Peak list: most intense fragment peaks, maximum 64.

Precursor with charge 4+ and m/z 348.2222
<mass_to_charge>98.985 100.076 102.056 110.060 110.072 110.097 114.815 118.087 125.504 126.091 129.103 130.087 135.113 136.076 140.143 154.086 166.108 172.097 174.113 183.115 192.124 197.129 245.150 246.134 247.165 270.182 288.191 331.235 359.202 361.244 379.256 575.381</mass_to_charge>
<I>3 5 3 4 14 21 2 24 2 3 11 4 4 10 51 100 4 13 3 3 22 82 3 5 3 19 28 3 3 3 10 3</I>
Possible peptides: no confident match
Observed mass: 1388.860 Da

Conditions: Proteins were digested with trypsin. Fragmentation used: HCD.